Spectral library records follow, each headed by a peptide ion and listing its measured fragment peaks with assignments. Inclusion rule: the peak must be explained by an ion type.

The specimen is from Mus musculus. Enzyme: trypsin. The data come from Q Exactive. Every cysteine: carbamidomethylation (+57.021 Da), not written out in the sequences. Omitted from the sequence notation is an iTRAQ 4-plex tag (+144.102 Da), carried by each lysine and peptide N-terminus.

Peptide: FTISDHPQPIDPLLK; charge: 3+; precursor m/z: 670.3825
* 614.437 ... 100.0 (y4)
* 291.215 ... 80.3 (y1)
* 708.370 ... 68.2 (b5)
* 110.071 ... 56.3 (imm. H)
* 404.299 ... 43.8 (y2)
* 226.119 ... 26.8 (PQ internal)
* 939.602 ... 22.4 (y7)
* 145.108 ... 20.7 (whole tag)
* 423.218 ... 19.3 (b6^2)
* 326.171 ... 17.2 (PID internal)
* 120.081 ... 16.9 (imm. F)
* 183.149 ... 15.8 (PI-28 internal)
* 535.773 ... 13.6 (b8^2)
* 845.424 ... 12.6 (b6)
* 393.226 ... 11.5 (b2)
* 817.431 ... 11.4 (a6)
* 729.465 ... 10.2 (y5)
* 690.360 ... 10.0 (b5-18)
* 211.144 ... 9.8 (PI internal)
* 292.178 ... 9.4 (b1)
* 198.124 ... 8.5 (PQ-28 internal)
* 506.309 ... 8.4 (b3)
* 517.383 ... 8.0 (y3)
* 575.332 ... 6.2 (b4-18)
* 593.343 ... 5.5 (b4)
* 101.071 ... 5.0 (imm. Q)
* 488.299 ... 4.1 (b3-18)
* 478.316 ... 3.7 (a3)
* 235.119 ... 3.5 (HP internal)
* 551.282 ... 3.4 (PQPID internal)
* 698.355 ... 3.0 (b11^2)
* 201.123 ... 2.9 (IS internal)
* 827.418 ... 2.8 (b6-18)
Confidence: 0.99

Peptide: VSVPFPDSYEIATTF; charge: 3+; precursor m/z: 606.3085
* 430.278 ... 100.0 (b3)
* 136.076 ... 52.9 (imm. Y)
* 120.081 ... 46.7 (imm. F)
* 674.399 ... 43.1 (b5)
* 166.086 ... 31.9 (y1)
* 267.134 ... 20.7 (y2)
* 145.109 ... 19.4 (whole tag)
* 412.267 ... 17.3 (b3-18)
* 955.501 ... 13.5 (b8-18)
* 402.279 ... 13.0 (a3)
* 331.210 ... 12.8 (b2)
* 102.055 ... 11.3 (imm. E)
* 249.123 ... 8.1 (y2-18)
* 973.507 ... 6.3 (b8)
* 313.198 ... 6.3 (b2-18)
* 1265.609 ... 5.9 (b10)
* 646.407 ... 5.9 (a5)
* 244.177 ... 5.1 (b1)
Confidence: 0.99

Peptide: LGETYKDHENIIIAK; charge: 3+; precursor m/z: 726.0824
* 362.252 ... 100.0 (y2)
* 291.215 ... 82.0 (y1)
* 738.373 ... 78.2 (b10^2)
* 475.336 ... 69.5 (y3)
* 145.108 ... 54.5 (whole tag)
* 548.300 ... 51.3 (b7^2)
* 588.420 ... 44.9 (y4)
* 444.257 ... 25.0 (b3)
* 110.071 ... 24.6 (imm. H)
* 258.193 ... 21.5 (b1)
* 1095.592 ... 20.9 (b7)
* 616.830 ... 20.6 (b8^2)
* 681.350 ... 19.8 (b9^2)
* 794.915 ... 17.7 (b11^2)
* 815.547 ... 17.5 (y6)
* 960.031 ... 13.8 (y14^2)
* 701.505 ... 11.7 (y5)
* 729.865 ... 11.4 (b10-17^2)
* 267.109 ... 11.3 (HE internal)
* 1081.650 ... 11.2 (y8)
* 230.198 ... 11.0 (a1)
* 720.413 ... 10.3 (prec-17^3)
* 729.365 ... 9.3 (b10-18^2)
* 652.339 ... 9.1 (TYKD internal)
* 708.365 ... 7.7 (b5)
* 416.262 ... 7.7 (a3)
* 381.151 ... 7.5 (HEN internal)
* 363.141 ... 7.5 (HEN-18 internal)
* 490.787 ... 7.2 (b6^2)
* 944.589 ... 7.1 (y7)
* 136.075 ... 6.9 (imm. Y)
* 228.134 ... 6.7 (NI internal)
* 200.139 ... 6.5 (NI-28 internal)
* 720.077 ... 6.3 (prec-18^3)
* 545.304 ... 6.2 (b4)
* 244.093 ... 6.1 (EN internal)
* 494.236 ... 6.0 (HENI internal)
* 388.231 ... 5.9 (KD internal)
* 866.998 ... 5.9 (y12^2)
* 851.459 ... 5.0 (b12^2)
* 680.375 ... 4.8 (a5)
* 527.294 ... 4.8 (b4-18)
* 1196.678 ... 4.5 (y9)
* 341.217 ... 4.3 (NII internal)
Confidence: 0.99

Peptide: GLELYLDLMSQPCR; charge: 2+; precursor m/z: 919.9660
* 444.257 ... 100.0 (b3)
* 557.341 ... 48.1 (b4)
* 891.417 ... 48.1 (y7)
* 415.175 ... 39.4 (y3-17)
* 315.214 ... 29.8 (b2)
* 202.130 ... 29.4 (b1)
* 287.220 ... 21.3 (a2)
* 1282.590 ... 21.0 (y10)
* 1119.526 ... 20.6 (y9)
* 416.262 ... 20.2 (a3)
* 1006.443 ... 19.0 (y8)
* 432.201 ... 18.0 (y3)
* 175.119 ... 15.9 (y1)
* 948.516 ... 14.9 (b7)
* 529.347 ... 13.9 (a4)
* 720.406 ... 13.4 (b5)
* 174.135 ... 10.5 (a1)
* 1395.673 ... 9.9 (y11)
* 318.123 ... 9.9 (y2-17)
* 392.181 ... 9.6 (YLD internal)
* 258.090 ... 9.5 (PC internal)
* 647.292 ... 9.3 (y5)
* 778.333 ... 8.3 (y6)
* 136.076 ... 8.0 (imm. Y)
* 692.409 ... 7.2 (a5)
* 145.108 ... 6.9 (whole tag)
* 229.118 ... 4.4 (LD internal)
* 158.092 ... 4.4 (y1-17)
* 560.261 ... 4.0 (y4)
* 505.265 ... 3.9 (LYLD internal)
* 1524.715 ... 3.8 (y12)
* 543.234 ... 3.8 (y4-17)
* 277.154 ... 3.7 (LY internal)
* 243.133 ... 3.6 (LE internal)
* 833.488 ... 3.3 (b6)
* 249.160 ... 3.1 (LY-28 internal)
* 201.123 ... 3.0 (LD-28 internal)
* 230.095 ... 3.0 (PC-28 internal)
* 215.139 ... 2.7 (LE-28 internal)
* 1061.601 ... 2.6 (b8)
* 112.087 ... 2.5 (imm. R-17)
* 360.158 ... 2.5 (DLM internal)
* 356.219 ... 2.4 (LEL internal)
* 342.203 ... 2.3 (LDL internal)
* 989.417 ... 2.1 (y8-17)
* 225.123 ... 2.0 (LE-18 internal)
* 133.043 ... 1.8 (imm. C(cam))
* 1637.811 ... 1.7 (y13)
* 930.506 ... 1.7 (b7-18)
Confidence: 0.99

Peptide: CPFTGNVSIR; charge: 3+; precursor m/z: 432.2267
* 120.081 ... 100.0 (imm. F)
* 175.119 ... 94.9 (y1)
* 305.140 ... 92.4 (b1)
* 375.235 ... 92.2 (y3)
* 187.108 ... 60.1 (VS internal)
* 145.109 ... 42.3 (whole tag)
* 288.203 ... 39.2 (y2)
* 645.368 ... 27.1 (y6)
* 474.303 ... 26.5 (y4)
* 277.145 ... 25.6 (a1)
* 173.128 ... 24.8 (SI-28 internal)
* 549.261 ... 23.9 (b3)
* 158.092 ... 21.2 (y1-17)
* 628.342 ... 20.9 (y6-17)
* 588.347 ... 18.1 (y5)
* 271.176 ... 15.6 (y2-17)
* 521.267 ... 15.1 (a3)
* 729.388 ... 10.6 (y7-17)
* 821.372 ... 9.2 (b6)
* 402.193 ... 8.8 (b2)
* 632.299 ... 8.7 (b4-18)
* 358.208 ... 8.5 (y3-17)
* 201.123 ... 8.2 (SI internal)
* 746.415 ... 7.8 (y7)
* 571.320 ... 7.6 (y5-17)
* 172.071 ... 6.5 (GN internal)
* 169.097 ... 6.1 (VS-18 internal)
* 112.087 ... 5.5 (imm. R-17)
* 689.321 ... 4.5 (b5-18)
* 707.330 ... 4.3 (b5)
Confidence: 0.99